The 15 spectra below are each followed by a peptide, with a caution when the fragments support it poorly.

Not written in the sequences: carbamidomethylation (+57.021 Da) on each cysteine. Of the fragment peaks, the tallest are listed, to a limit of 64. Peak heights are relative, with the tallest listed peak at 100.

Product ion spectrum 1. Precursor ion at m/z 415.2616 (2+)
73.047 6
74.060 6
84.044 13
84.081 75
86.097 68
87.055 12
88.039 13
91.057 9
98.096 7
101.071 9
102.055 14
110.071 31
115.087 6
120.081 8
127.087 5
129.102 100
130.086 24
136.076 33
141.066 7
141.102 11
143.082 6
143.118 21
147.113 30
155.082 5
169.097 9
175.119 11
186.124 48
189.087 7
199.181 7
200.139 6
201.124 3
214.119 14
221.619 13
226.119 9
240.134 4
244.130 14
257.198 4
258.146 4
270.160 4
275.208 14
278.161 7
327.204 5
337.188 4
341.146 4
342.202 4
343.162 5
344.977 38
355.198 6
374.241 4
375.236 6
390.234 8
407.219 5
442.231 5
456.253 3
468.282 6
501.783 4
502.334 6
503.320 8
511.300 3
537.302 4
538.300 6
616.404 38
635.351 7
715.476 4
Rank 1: NVIN[+0.9840]IKK, very high, 99%
Assignments: 84.081 immonium K-NH3 | 86.097 immonium L/I | 87.055 a1 | 129.102 y1-H2O | 130.086 y1-NH3 | 147.113 y1 | 186.124 a2 | 214.119 b2 | 257.198 y2-H2O | 275.208 y2 | 327.204 b3 | 342.202 internal IN[+0.9840]I | 442.231 b4 | 503.320 y4 | 537.302 b5-H2O | 616.404 y5 | 715.476 y6

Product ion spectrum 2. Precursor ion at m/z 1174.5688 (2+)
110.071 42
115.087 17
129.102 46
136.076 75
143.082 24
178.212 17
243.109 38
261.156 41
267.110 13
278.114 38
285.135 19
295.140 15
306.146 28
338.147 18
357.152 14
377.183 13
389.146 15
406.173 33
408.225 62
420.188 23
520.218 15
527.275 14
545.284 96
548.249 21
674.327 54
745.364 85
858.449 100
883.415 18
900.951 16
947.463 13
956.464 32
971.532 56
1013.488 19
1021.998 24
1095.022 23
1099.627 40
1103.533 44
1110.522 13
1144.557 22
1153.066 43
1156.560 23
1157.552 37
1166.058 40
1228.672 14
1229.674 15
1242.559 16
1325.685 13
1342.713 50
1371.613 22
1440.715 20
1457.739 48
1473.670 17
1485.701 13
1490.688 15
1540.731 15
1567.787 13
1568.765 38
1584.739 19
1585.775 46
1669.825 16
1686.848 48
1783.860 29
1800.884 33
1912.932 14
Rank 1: [+42.0106]-VYNQNTQDNEKILAEHFNK isolated at M+1, low, 50%; or [+42.0106]-VYN[+0.9840]QNTQDNEKILAEHFNK, low, 40%
Assignments (best match): 110.071 immonium H | 129.102 y1-H2O | 136.076 immonium Y | 243.109 internal NQ | 261.156 y2 | 267.110 internal EH | 278.114 internal YN | 285.135 internal HF | 338.147 internal AEH | 357.152 internal NQN | 406.173 internal YNQ | 408.225 y3 | 520.218 internal YNQN | 527.275 y4-H2O | 545.284 y4 | 674.327 y5 | 745.364 y6 | 858.449 y7 | 900.951 y15++ | 956.464 y16-NH3++ | 971.532 y8 | 1013.488 y17-NH3++ | 1021.998 y17++ | 1095.022 y18-NH3++ | 1099.627 y9 | 1103.533 y18++ | 1228.672 y10 | 1229.674 y10 M+1 | 1325.685 y11-NH3 | 1342.713 y11 | 1440.715 y12-NH3 | 1457.739 y12 | 1567.787 y13-H2O | 1568.765 y13-NH3 | 1669.825 y14-NH3 | 1686.848 y14 | 1783.860 y15-NH3 | 1800.884 y15

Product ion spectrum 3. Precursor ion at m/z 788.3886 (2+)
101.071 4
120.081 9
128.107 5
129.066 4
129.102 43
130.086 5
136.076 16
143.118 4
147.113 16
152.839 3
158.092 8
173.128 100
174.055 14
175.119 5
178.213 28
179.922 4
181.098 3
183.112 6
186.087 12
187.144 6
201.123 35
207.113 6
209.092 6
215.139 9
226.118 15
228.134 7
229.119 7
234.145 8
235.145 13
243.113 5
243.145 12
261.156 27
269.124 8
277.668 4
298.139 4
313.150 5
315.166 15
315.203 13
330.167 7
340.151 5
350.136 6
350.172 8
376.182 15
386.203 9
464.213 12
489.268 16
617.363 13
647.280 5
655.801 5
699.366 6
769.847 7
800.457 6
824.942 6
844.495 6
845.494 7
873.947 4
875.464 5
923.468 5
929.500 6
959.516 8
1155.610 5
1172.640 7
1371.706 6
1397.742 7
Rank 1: unknown

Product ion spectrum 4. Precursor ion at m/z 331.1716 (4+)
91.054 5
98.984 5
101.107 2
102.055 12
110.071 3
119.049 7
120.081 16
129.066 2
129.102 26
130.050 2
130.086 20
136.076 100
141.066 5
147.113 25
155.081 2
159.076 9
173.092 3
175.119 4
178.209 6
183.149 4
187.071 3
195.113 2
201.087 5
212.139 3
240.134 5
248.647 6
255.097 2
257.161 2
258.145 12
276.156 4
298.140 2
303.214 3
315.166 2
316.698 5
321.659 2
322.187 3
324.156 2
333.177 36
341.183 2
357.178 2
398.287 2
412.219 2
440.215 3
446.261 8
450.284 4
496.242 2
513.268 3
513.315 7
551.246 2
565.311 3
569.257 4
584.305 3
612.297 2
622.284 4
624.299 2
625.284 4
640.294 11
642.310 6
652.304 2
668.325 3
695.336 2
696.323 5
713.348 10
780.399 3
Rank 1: unidentified

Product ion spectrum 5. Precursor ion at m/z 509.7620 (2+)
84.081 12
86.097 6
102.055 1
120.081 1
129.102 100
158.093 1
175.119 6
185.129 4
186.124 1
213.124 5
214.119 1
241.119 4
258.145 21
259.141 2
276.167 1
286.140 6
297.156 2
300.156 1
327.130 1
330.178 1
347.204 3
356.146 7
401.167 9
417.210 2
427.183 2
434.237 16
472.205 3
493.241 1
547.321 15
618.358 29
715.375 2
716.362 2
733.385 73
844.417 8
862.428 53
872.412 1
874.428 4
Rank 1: no confident match

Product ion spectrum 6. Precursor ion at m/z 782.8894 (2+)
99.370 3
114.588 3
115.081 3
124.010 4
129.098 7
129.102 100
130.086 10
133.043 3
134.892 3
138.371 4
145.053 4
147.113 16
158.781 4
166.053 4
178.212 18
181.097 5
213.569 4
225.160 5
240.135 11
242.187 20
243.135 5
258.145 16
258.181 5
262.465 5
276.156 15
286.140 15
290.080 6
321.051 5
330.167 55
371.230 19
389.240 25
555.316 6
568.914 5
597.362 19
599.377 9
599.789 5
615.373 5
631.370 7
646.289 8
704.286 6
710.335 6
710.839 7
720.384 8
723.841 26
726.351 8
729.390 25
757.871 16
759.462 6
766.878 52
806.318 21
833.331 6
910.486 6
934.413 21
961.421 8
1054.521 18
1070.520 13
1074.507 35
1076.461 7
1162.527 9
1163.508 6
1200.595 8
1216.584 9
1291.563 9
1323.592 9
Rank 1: no confident match

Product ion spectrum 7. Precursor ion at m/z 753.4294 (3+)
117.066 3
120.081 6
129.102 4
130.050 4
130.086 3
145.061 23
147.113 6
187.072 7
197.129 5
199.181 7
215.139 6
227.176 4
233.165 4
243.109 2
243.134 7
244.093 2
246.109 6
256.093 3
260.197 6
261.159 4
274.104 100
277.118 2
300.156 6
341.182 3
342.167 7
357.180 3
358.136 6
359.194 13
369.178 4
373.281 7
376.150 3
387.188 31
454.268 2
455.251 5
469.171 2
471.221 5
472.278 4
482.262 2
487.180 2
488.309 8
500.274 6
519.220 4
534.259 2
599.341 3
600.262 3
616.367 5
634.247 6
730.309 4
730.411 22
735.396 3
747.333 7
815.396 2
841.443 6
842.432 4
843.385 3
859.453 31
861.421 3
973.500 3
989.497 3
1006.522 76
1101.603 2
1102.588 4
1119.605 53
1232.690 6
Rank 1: unassigned

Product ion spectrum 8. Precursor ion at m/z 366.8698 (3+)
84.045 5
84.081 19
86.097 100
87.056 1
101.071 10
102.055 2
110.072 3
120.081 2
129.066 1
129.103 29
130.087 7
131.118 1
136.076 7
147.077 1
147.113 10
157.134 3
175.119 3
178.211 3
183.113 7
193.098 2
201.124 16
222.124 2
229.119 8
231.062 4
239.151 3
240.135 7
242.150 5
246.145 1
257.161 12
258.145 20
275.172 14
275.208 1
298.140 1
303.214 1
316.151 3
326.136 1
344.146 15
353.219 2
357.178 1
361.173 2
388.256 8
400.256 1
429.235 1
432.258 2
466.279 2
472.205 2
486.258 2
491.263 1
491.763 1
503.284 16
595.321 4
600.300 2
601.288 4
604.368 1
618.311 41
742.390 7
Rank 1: unassigned

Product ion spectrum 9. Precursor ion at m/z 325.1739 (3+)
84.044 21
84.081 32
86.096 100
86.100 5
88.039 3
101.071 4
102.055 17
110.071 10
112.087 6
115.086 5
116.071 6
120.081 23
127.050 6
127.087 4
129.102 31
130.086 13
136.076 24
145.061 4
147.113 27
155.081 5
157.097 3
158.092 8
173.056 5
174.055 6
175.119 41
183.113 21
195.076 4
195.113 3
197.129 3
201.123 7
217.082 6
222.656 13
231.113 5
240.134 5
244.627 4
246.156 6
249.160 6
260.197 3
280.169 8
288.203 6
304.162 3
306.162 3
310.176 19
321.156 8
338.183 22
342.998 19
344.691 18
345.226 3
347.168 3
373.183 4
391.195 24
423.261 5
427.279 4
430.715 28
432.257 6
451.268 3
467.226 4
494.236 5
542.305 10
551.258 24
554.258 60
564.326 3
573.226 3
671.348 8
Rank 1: [+42.0106]-KN[+0.9840]ERDLR, high, 95%
Assignments: 84.044 immonium E-H2O | 84.081 immonium K-NH3 | 86.096 immonium L/I | 88.039 immonium D | 102.055 immonium E | 112.087 immonium R-NH3 | 158.092 y1-NH3 | 175.119 y1 | 280.169 y4++ | 288.203 y2 | 344.691 y5++ | 391.195 b6-H2O++ | 542.305 y4-NH3 | 554.258 b4-NH3 | 671.348 y5-NH3

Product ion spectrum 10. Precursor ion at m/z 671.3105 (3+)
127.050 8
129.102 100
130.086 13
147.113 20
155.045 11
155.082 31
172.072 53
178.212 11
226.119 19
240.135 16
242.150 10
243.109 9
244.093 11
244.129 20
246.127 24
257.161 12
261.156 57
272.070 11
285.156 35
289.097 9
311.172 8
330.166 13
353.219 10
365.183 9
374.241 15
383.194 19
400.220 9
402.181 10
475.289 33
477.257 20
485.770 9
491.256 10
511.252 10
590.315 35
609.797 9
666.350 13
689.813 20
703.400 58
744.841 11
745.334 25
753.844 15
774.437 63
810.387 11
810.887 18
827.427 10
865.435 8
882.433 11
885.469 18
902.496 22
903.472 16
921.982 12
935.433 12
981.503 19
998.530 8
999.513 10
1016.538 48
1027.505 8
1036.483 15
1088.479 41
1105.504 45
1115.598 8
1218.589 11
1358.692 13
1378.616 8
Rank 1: no peptide assigned

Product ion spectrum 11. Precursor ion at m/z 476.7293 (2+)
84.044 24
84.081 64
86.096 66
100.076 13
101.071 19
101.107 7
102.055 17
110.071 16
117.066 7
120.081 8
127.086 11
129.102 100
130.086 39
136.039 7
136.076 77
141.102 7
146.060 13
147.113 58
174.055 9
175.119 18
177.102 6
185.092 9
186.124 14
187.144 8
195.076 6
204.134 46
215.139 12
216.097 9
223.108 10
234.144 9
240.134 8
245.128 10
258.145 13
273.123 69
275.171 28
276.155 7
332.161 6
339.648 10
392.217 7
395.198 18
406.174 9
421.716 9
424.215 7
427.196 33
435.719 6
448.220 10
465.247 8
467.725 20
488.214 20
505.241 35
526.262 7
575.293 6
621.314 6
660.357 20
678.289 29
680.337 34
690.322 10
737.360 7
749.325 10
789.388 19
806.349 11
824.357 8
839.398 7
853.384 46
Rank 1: no confident match

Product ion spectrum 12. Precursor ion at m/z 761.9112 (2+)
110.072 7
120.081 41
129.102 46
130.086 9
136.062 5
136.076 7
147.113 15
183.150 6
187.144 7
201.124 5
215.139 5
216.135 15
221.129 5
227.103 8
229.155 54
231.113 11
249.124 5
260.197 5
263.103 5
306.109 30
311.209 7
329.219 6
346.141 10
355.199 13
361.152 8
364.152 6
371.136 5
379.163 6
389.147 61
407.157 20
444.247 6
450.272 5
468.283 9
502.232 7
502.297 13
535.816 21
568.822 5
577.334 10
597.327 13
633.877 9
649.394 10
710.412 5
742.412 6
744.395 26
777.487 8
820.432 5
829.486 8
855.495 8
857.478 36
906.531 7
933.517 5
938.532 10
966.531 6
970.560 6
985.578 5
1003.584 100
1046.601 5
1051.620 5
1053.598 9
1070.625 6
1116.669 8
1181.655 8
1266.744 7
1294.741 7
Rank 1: [+42.0106]-DFTIPEKIEFLK isolated at M+1, high, 90%
Assignments: 120.081 immonium F | 129.102 y1-H2O | 130.086 y1-NH3 | 147.113 y1 | 260.197 y2 | 355.199 internal PEK | 468.283 internal IPEK | 502.297 y8++ | 597.327 internal PEKIE | 649.394 y5 | 744.395 internal PEKIEF | 777.487 y6 | 906.531 y7 | 985.578 y8-H2O | 1003.584 y8 | 1116.669 y9

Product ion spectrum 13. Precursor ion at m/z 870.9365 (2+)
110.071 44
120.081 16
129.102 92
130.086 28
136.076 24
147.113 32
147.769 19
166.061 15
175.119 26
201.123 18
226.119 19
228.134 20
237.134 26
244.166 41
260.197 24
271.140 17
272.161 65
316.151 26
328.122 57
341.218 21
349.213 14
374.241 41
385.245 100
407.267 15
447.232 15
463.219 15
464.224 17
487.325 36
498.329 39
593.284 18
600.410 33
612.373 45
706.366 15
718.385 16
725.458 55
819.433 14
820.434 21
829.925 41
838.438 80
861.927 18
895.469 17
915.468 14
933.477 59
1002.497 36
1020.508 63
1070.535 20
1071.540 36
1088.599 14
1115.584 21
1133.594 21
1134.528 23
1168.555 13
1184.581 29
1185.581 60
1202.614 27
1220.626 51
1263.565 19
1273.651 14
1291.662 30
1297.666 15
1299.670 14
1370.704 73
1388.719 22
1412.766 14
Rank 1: unknown

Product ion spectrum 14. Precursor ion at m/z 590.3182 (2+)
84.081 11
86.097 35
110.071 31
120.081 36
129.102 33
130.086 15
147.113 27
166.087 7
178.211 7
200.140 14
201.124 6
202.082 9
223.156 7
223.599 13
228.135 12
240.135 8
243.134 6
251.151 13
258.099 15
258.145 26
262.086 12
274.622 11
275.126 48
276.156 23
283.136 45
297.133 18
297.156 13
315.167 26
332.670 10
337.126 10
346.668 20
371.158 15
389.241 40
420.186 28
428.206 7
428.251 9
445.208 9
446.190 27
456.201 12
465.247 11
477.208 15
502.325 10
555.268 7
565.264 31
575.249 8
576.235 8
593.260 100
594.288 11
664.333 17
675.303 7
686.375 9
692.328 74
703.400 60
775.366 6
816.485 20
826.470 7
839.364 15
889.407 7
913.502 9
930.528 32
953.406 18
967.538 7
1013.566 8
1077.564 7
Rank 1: VM[+15.9949]NLNSILEK isolated at M+3, high, 90%
Assignments: 84.081 immonium K-NH3 | 86.097 immonium L/I | 129.102 y1-H2O | 130.086 y1-NH3 | 147.113 y1 | 258.145 y2-H2O | 276.156 y2 | 297.156 b3-CH4SO | 315.167 internal LNS | 389.241 y3 | 428.251 internal LNSI | 502.325 y4 | 686.375 y6-NH3 | 703.400 y6 | 816.485 y7 | 913.502 y8-NH3 | 930.528 y8 | 1013.566 y9-CH4SO | 1077.564 y9

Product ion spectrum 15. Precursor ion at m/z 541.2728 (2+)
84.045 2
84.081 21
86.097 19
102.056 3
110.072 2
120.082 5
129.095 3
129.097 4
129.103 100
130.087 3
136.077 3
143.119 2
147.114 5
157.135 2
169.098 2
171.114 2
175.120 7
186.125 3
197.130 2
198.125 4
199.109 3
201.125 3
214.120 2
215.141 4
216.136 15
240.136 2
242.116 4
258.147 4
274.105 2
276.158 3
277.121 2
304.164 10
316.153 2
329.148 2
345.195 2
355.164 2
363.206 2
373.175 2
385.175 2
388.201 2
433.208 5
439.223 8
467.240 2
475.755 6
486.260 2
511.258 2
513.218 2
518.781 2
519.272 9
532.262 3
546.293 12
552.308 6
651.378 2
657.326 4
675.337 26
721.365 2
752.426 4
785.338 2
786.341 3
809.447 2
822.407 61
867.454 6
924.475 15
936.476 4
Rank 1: [+42.0106]-SKFELEER isolated at M+2, high, 90%
Assignments: 84.045 immonium E-H2O | 84.081 immonium K-NH3 | 86.097 immonium L/I | 102.056 a1 | 120.082 immonium F | 175.120 y1 | 240.136 b2-H2O | 258.147 b2 | 304.164 y2 | 433.208 y3 | 467.240 y7-NH3++ | 475.755 y7++ | 546.293 y4 | 657.326 y5-H2O | 675.337 y5 | 822.407 y6

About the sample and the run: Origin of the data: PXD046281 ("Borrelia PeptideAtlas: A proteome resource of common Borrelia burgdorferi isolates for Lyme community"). Organism: Borreliella burgdorferi.